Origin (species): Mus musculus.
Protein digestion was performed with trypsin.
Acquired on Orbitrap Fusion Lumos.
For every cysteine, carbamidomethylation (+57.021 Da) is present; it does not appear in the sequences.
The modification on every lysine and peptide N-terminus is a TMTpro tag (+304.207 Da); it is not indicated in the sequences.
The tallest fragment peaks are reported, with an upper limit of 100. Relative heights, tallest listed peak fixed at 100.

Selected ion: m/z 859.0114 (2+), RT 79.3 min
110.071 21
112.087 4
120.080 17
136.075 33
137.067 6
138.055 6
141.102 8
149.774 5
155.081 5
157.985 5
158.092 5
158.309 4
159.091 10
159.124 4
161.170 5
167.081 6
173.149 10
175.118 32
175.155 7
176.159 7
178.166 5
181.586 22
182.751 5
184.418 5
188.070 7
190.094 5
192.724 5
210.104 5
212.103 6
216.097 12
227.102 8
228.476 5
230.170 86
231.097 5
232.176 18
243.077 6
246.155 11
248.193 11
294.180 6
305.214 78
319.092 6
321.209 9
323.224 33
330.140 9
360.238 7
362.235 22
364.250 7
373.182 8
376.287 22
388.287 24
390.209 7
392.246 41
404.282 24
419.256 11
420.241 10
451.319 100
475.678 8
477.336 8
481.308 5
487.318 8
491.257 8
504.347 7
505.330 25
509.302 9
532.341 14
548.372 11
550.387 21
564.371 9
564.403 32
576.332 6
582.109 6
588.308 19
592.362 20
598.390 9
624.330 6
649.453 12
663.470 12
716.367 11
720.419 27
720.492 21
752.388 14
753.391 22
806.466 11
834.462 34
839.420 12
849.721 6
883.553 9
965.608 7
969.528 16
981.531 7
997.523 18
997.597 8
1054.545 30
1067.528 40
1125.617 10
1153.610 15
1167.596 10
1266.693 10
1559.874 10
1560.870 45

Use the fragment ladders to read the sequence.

Precursor at m/z 859.0114 and 2+, hence neutral mass 1716.008 Da.

y series, reading in from the C-terminus, initial value water plus a proton (19.018):
y1 451.319: +432.301 = K(+304.21)
y2 564.403: +113.084 = L/I
y3 663.470: +99.067 = V
y4 720.492: +57.022 = G
y5 883.553: +163.061 = Y
y6 997.597: +114.044 = N
MH+ minus the last y ion: 719.42 = a gap that this step does not resolve

The b ions, taken from the N-terminus, build up from a proton (1.007):
b1 392.246: +391.239 = S with the terminal +304.21
b2 505.330: +113.084 = L/I
b3 592.362: +87.032 = S
b4 720.419: +128.057 = Q
b5 834.462: +114.043 = N
b6 997.523: +163.061 = Y
b7 1054.545: +57.022 = G
b8 1153.610: +99.065 = V
b9 1266.693: +113.083 = L/I
Subtracting water and the last b ion from MH+: 432.31 = K(+304.21)

Calculated mass 1716.007 Da; matched peptide SLSQNYGVLK. Note that the steps do not separate L from I.

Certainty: 99%
Peaks accounted for: 451.319 y(1) | 564.403 y(2) | 663.470 y(3) | 720.492 y(4) | 883.553 y(5) | 997.597 y(6) | 392.246 b(1) | 505.330 b(2) | 592.362 b(3) | 720.419 b(4) | 834.462 b(5) | 997.523 b(6) | 1054.545 b(7) | 1153.610 b(8) | 1266.693 b(9) | 487.318 b(2)-H2O | 364.250 a(1) | 477.336 a(2) | 564.371 a(3) | 806.466 a(5) | 969.528 a(6) | 1125.617 a(8) | 330.140 SQN internal | 136.075 immonium Y | 305.214 cleaved tag